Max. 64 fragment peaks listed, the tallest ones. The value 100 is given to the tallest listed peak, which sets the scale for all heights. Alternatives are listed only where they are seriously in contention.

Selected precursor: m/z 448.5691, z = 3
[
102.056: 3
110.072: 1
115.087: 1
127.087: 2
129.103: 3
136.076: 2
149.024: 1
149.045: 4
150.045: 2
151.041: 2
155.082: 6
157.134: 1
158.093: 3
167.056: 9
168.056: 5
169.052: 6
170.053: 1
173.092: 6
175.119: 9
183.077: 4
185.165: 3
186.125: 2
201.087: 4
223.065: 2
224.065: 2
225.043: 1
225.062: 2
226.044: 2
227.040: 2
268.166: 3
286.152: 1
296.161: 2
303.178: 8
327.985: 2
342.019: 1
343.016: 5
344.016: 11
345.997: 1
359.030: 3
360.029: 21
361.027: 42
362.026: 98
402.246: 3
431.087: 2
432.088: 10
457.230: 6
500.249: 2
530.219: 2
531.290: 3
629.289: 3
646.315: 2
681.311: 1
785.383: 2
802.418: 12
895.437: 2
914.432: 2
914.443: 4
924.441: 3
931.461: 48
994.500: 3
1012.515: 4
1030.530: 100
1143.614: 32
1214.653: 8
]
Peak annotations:
| m/z | ion |
|---|---|
| 175.119 | y1 +R |
| 303.178 | y3 +GA |
| 402.246 | y4 +V |
| 531.290 | y5 +E |
| 646.315 | y6 +D |
| 802.418 | y7 +R |
| 931.461 | y8 +E |
| 1030.530 | y9 +V |
| 1143.614 | y10 +I |
| 1214.653 | y11 +A |
| 201.087 | b2 +EA |
| 158.093 | y1-17 |
| 286.152 | y3-17 |
| 629.289 | y6-17 |
| 914.432 | y8-17 |
| 457.230 | y8-18^2+ |
| 1012.515 | y9-18 |
| 183.077 | b2-18 |
| 296.161 | b3-18 |
| 924.441 | b8-18 |
| 102.056 | a1 |
| 173.092 | a2 |
| 500.249 | internal VERD |
| 530.219 | internal ERDE |
Peptide: EAIVERDEVGAR
Estimated confidence: firm, 99%
Formula: C55H94N18O21; Error: +1.0 ppm; Matched intensity: 50%; Backbone bonds with an ion: 10 of 11; Precursor neutral mass: 1342.685 Da; Order taken from the database: G10-A11

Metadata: The biological source of the sample is Enterobacter cloacae. Cleavage enzyme: trypsin. Data acquired on Q Exactive Plus. Fragment m/z values are singly charged equivalents where a charge could be assigned, and as recorded otherwise.